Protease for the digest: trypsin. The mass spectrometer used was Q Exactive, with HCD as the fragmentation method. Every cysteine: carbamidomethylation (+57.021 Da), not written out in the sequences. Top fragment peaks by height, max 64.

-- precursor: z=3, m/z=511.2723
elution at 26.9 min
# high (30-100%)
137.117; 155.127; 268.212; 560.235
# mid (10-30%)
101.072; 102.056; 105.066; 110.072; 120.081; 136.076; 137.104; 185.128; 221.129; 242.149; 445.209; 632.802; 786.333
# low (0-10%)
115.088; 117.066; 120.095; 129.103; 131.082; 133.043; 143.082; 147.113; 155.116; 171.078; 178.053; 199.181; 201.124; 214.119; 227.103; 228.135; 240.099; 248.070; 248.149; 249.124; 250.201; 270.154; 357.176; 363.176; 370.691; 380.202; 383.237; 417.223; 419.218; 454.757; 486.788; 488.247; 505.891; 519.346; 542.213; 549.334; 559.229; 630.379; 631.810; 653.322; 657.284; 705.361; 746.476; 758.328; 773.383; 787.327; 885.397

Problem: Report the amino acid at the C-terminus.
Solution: K, that is, lysine.

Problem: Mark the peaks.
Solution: 101.072 = Q immonium, 102.056 = E immonium, 136.076 = Y immonium, 137.117 = y1-18, 155.127 = y1, 227.103 = int(PE), 228.135 = int(VQ), 250.201 = y2-18, 268.212 = y2, 357.176 = int(EVQ), 380.202 = int(QK(+8.01)D), 383.237 = y3, 445.209 = b3, 486.788 = y8(2+), 519.346 = y4, 560.235 = b4, 630.379 = y5-17, 632.802 = b10(2+), 657.284 = b5, 746.476 = y6, 786.333 = b6, 885.397 = b7

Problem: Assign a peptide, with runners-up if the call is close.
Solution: R(+10.01)YDDPEVQK(+8.01)DIK(+8.01)
Estimated confidence: 99%
Next best: none

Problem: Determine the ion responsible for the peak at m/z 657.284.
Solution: The peak at m/z 657.284 is b5: the first 5 residues (RYDDP), charge 1+.

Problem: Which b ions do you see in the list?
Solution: b3, b4, b5, b6, b7 and b10.

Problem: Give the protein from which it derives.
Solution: Stress-70 protein, mitochondrial (HSPA9, P38646, Homo sapiens), residues 127 to 138.

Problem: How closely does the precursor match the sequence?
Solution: Calculated m/z 511.2702 implies an error of +4.1 ppm.